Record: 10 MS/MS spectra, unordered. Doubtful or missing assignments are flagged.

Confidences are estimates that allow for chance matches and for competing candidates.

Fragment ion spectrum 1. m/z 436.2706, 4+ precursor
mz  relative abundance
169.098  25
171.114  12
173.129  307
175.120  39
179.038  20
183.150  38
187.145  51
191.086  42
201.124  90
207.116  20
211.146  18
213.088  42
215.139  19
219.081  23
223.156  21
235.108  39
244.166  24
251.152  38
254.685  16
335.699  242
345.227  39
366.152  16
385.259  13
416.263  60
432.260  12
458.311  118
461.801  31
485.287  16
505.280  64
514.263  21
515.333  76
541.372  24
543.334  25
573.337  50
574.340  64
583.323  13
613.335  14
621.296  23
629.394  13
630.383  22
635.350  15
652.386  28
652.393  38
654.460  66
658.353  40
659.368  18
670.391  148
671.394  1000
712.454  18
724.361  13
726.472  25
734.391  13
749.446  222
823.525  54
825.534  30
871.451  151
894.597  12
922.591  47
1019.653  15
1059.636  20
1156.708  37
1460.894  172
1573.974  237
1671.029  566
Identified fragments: y1 (175.120), y3 (416.263), y4 (515.333), y5 (652.386), y6 (749.446), y12 (1460.894), y13 (1573.974), y14 (1671.029), b2 (169.098)
Peptide call: APILR[+28.0313]PAFVPHVLQR
Confidence: medium

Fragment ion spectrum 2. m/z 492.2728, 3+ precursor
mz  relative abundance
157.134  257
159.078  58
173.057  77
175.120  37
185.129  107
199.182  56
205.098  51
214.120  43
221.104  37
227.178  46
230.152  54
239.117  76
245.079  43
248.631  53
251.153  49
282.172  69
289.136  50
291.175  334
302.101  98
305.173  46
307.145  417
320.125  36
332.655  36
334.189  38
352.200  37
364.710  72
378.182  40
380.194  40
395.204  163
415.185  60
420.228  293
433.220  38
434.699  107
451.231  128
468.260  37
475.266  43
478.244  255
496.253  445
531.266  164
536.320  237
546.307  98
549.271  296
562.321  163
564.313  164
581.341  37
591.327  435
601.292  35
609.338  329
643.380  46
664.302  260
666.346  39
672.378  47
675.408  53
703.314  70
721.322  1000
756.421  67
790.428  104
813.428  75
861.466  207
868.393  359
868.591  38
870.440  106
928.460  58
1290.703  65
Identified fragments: y1 (175.120), y4 (562.321), y5 (675.408), y6 (790.428), y7 (861.466), y12 (1290.703), b2 (185.129), a2 (157.134)
Peptide call: AITGASLADIM[+57.0215]AKR
Confidence: very low
Other possibilities: AITGASLADIMAK[+57.0215]R - very low
The peaks do not settle the modification site.

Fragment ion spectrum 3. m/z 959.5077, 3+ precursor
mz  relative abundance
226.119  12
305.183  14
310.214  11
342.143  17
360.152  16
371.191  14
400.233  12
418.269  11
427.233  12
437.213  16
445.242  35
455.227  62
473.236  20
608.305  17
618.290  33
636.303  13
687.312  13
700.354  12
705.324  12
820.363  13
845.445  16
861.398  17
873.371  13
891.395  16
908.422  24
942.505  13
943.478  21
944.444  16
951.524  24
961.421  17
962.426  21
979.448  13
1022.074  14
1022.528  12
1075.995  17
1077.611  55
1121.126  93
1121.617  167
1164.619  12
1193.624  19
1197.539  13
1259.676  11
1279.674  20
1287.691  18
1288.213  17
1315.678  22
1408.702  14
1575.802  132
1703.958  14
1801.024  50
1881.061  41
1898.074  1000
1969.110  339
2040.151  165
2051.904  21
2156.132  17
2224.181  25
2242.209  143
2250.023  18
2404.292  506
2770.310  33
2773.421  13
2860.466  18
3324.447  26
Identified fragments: y14 (1703.958), y15 (1801.024), y16 (1898.074), y17 (1969.110), y18 (2040.151), y19^2 (1077.611), y20^2 (1121.126), y21 (2404.292), y23^2 (1287.691), b5 (360.152), b6 (473.236), b7 (636.303), b10 (908.422), b11 (979.448), y16-NH3 (1881.061), y20-NH3 (2224.181), y21-H2O^2 (1193.624), b5-H2O (342.143), b6-H2O (455.227), b7-H2O (618.290), b8-H2O (705.324), b9-NH3 (820.363), b10-NH3 (891.395), b11-H2O (961.421), b11-NH3 (962.426), a6 (445.242), a7 (608.305)
Peptide call: GSGTGIYSNAAPPPVTYQGNLYR[+14.0157]PLLR
Confidence: very low

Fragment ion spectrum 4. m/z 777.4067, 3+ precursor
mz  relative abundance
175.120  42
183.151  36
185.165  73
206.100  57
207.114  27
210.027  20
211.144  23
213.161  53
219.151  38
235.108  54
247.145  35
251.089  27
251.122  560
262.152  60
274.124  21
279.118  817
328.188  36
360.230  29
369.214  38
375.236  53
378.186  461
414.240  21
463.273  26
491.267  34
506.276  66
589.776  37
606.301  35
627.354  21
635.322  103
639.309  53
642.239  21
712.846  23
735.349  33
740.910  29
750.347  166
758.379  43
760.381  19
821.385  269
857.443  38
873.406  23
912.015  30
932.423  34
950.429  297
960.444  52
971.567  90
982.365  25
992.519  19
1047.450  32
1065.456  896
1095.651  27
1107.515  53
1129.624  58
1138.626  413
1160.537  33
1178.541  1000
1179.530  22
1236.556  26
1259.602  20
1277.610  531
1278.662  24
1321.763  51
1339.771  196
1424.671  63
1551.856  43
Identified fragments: y1 (175.120), y6 (758.379), y7 (857.443), y10 (1138.626), y14^2 (740.910), y15 (1551.856), y18^2 (912.015), b2 (235.108), a2 (207.114)
Peptide call: YAIC[+57.0215]SALAASALPALVMSK[+43.0058]GHR
Confidence: very low

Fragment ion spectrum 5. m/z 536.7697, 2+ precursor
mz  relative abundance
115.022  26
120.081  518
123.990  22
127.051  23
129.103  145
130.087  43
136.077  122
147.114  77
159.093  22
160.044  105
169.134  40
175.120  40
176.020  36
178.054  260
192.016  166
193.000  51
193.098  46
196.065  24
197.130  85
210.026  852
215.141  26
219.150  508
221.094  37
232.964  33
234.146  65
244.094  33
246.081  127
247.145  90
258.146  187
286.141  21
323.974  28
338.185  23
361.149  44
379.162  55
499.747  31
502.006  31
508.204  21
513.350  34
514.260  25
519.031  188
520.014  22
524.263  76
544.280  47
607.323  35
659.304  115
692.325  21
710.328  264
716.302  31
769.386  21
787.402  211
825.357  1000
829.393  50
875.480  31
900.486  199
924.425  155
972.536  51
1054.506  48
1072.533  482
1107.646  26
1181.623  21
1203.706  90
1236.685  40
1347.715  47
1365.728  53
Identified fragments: y1 (147.114), y2 (234.146), y4 (544.280), y5 (659.304), y6 (787.402), y7 (900.486), b2 (286.141), b5 (692.325), y1-H2O (129.103), y1-NH3 (130.087), y6-H2O (769.386), a2 (258.146), precursor (1072.533), F immonium (120.081), Y immonium (136.077)
Peptide call: [+57.0215]-DLKDYFSK
Confidence: low
Other possibilities: D[+57.0215]LKDYFSK - very low
The peaks do not settle the modification site.

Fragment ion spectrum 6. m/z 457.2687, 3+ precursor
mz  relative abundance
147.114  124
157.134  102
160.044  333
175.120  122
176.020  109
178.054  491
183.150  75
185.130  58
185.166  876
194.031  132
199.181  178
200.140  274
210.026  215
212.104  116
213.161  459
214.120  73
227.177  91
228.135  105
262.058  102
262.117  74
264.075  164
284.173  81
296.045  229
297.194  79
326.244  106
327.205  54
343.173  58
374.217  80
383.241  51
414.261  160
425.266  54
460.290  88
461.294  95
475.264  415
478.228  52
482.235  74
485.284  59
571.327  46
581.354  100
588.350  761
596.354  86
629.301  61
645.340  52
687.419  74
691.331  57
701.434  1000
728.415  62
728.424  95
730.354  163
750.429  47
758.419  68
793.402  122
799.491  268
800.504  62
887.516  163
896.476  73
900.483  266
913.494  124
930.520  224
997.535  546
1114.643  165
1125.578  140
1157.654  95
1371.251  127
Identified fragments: y1 (147.114), y2 (284.173), y3 (383.241), y5 (596.354), y7 (930.520), y9 (1157.654), b2 (213.161), b3 (327.205), y6-NH3 (750.429), y7-NH3 (913.494), b8-H2O^2 (485.284), a2 (185.166)
Peptide call: LVNIYK[+43.0058]NVVHK
Confidence: fairly high
Chemical formula: C63H104N18O16 | Calculated mass: 1368.7878 Da | Precursor mass error: -2.6 ppm | Matched intensity: 21% | Source protein: 5'-3' exoribonuclease 2 (XRN2, Q9H0D6) | Organism: Homo sapiens

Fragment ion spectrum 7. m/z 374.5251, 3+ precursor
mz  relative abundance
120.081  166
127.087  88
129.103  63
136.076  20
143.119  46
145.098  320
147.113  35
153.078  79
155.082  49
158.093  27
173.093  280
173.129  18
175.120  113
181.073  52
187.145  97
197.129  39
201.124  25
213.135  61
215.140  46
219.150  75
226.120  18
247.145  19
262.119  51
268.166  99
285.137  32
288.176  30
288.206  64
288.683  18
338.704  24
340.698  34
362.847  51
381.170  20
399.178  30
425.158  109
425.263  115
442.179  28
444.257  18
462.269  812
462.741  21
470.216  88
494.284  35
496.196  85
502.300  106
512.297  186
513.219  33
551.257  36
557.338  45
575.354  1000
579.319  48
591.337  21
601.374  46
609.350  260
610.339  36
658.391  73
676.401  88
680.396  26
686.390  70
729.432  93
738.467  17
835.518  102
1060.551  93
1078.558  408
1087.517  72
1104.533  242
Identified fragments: y1 (175.120), y2 (288.206), y3 (425.263), y3^2 (213.135), y4 (512.297), y5 (609.350), y6 (680.396), y6^2 (340.698), b1 (181.073), b3 (442.179), b4 (513.219), y1-NH3 (158.093), y4-H2O (494.284), y5-H2O (591.337), y8-NH3^2 (462.741), b3-NH3 (425.158), b4-NH3 (496.196), a1 (153.078), F immonium (120.081)
Peptide call: [+43.0058]-HFNAPSHIR
Confidence: fairly high
Chemical formula: C49H72N18O13 | Calculated mass: 1120.5526 Da | Precursor mass error: +0.8 ppm | Matched intensity: 23% | Source protein: Large ribosomal subunit protein uL24 (RPL26, P61254) | Organism: Homo sapiens

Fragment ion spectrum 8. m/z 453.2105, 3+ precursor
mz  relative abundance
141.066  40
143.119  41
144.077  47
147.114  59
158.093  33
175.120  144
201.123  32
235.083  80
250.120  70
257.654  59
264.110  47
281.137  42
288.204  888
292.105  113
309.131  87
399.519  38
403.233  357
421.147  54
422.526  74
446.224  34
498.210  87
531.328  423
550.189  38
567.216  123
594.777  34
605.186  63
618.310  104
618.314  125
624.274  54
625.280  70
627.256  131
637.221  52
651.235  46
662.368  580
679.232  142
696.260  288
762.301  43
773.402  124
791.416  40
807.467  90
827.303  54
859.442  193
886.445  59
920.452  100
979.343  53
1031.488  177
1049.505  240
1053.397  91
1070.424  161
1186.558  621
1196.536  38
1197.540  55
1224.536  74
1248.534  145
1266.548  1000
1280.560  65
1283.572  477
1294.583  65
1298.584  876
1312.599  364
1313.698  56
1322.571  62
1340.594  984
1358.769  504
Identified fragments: y1 (175.120), y2 (288.204), y3 (403.233), y4 (531.328), y5 (662.368), y6 (791.416), y7 (920.452), y8 (1049.505), b2 (309.131), b4 (567.216), b5 (696.260), b6 (827.303), b8 (1070.424), y1-NH3 (158.093), y4-NH3^2 (257.654), y6-H2O (773.402), y8-H2O (1031.488), b2-NH3 (292.105), b3-NH3 (421.147), b4-NH3 (550.189), b5-NH3 (679.232), b8-NH3 (1053.397), a2 (281.137)
Peptide call: NH[+57.0215]EEEMKDLR
Confidence: low
Other possibilities: [+57.0215]-NHEEEMKDLR - low
The peaks do not settle the modification site.
Source protein: Keratin, type I cytoskeletal 10 (KRT10, P13645) | Organism: Homo sapiens

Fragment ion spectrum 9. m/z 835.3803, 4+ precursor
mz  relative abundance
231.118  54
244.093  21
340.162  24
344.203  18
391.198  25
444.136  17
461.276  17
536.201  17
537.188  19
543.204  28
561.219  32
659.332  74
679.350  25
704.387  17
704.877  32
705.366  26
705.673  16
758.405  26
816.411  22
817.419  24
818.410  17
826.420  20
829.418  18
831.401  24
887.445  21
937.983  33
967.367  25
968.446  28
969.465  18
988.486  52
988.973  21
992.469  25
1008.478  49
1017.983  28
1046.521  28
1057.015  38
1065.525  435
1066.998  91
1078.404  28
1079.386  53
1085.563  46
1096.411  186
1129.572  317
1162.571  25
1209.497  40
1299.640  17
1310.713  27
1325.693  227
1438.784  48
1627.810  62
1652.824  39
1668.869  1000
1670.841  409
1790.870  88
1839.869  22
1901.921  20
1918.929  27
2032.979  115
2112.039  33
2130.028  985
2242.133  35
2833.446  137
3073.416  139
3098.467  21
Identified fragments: y5 (461.276), y7 (679.350), y8 (816.411), y9 (887.445), y11 (1162.571), y12 (1299.640), y15 (1627.810), y16 (1790.870), y17 (1918.929), y18^2 (988.486), y18^3 (659.332), y19 (2032.979), y20 (2130.028), y20^2 (1065.525), y23^3 (829.418), b6 (561.219), b9 (967.367), b10 (1096.411), b11 (1209.497), y17-NH3 (1901.921), y19-NH3^2 (1008.478), y20-H2O (2112.039), y20-NH3^2 (1057.015), b5-H2O (444.136), b6-H2O (543.204), b10-H2O (1078.404), b10-NH3 (1079.386), int EN (244.093), int PGGQ (340.162), int YENE (536.201)
Peptide call: SGN[+0.9840]SDVYENEIPGGQYTNLHFQAHSMGLGSK
Confidence: fairly high
Chemical formula: C143H212N40O51S | Calculated mass: 3337.4946 Da | Precursor mass error: -0.7 ppm | Matched intensity: 46% | Source protein: Pyruvate carboxylase, mitochondrial (PC, P11498) | Organism: Homo sapiens

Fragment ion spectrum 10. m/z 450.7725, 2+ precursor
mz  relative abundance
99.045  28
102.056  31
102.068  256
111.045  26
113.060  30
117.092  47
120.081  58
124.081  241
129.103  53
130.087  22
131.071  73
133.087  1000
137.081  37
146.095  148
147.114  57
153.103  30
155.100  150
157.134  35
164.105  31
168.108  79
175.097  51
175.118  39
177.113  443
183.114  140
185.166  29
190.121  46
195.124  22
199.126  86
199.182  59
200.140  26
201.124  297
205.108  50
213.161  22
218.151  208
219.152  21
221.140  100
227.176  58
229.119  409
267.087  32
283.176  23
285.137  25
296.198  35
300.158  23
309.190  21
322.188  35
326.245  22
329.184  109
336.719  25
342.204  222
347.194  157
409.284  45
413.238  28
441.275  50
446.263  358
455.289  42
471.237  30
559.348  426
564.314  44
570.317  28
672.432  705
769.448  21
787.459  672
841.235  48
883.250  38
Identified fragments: y1 (147.114), y2 (218.151), y3 (347.194), y4 (446.263), y5 (559.348), y6 (672.432), y6^2 (336.719), y7 (787.459), b2 (229.119), b3 (342.204), b4 (455.289), y1-H2O (129.103), y1-NH3 (130.087), y2-H2O (200.140), y3-H2O (329.184), y7-H2O (769.448), a2 (201.124), int LV-CO (185.166), int LL-CO (199.182), int LV (213.161), int LL (227.176), int VEA (300.158), int LLV (326.245), int DLLV (441.275), E immonium (102.056)
Peptide call: LDLLVEAK
Confidence: high
Chemical formula: C41H73N9O13 | Calculated mass: 899.5328 Da | Precursor mass error: -2.6 ppm | Matched intensity: 53% | Peptide ends: one end was not made by the enzyme

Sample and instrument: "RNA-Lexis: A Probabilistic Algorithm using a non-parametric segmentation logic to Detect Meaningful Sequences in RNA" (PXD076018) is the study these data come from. This one is from Homo sapiens. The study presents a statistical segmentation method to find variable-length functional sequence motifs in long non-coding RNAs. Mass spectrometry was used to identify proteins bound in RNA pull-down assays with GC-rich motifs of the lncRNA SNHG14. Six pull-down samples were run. The digesting enzyme was trypsin. What were the spectra measured on? Orbitrap Exploris 480. Fragments with a clear isotope pattern were recalculated as singly charged ions.